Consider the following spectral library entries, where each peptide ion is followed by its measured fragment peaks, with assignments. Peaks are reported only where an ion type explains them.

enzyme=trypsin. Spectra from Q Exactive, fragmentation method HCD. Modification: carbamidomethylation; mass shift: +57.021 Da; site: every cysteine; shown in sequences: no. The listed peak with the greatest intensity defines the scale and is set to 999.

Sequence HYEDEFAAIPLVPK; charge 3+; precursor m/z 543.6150
110.072	224	imm H
120.081	999	imm F
129.102	211	y1-H2O+
130.086	84	y1-NH3+
136.076	245	imm Y
147.113	175	y1+
157.133	109	internal AI-CO
183.149	201	internal IP-CO
185.129	65	internal AI
197.129	57	internal VP
211.144	559	internal IP
226.154	132	y2-H2O+
244.165	880	y2+
245.075	40	internal ED
273.134	114	a2+
277.188	211	y5++
301.128	206	b2+
310.212	252	internal PLV
324.229	60	internal IPL
343.233	106	y3+
412.163	58	b3-H2O+
423.294	58	internal IPLV
553.369	490	y5+
646.245	42	a5+
666.451	44	y6+
674.241	474	b5+
737.489	58	y7+
821.310	334	b6+
892.346	184	b7+
935.384	61	a8+
963.380	215	b8+
Posterior probability: 0.99

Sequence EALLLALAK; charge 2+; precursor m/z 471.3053
129.103	397	y1-H2O+
130.086	192	y1-NH3+
147.113	418	y1+
157.134	125	internal AL-CO
173.092	423	a2+
183.076	322	b2-H2O+
185.128	306	internal AL
199.180	282	internal LL-CO
200.140	111	y2-H2O+
201.086	461	b2+
218.149	552	y2+
227.175	306	internal LL
256.165	87	internal ALA
296.160	150	b3-H2O+
298.211	551	internal ALL
314.169	105	b3+
331.232	334	y3+
340.260	81	internal LLL
369.249	206	internal LALA
402.270	675	y4+
409.243	130	b4-H2O+
411.296	181	internal ALLL
515.354	999	y5+
628.438	547	y6+
741.518	184	y7+
Posterior probability: 0.99

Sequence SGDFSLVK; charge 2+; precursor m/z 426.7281
117.066	589	a2+
120.081	999	imm F
127.050	91	b2-H2O+
129.102	520	y1-H2O+
130.086	434	y1-NH3+
145.061	748	b2+
147.112	595	y1+
246.180	405	y2+
260.087	306	b3+
359.263	117	y3+
389.144	96	b4-H2O+
446.295	278	y4+
593.365	301	y5+
765.409	266	y7+
Posterior probability: 0.99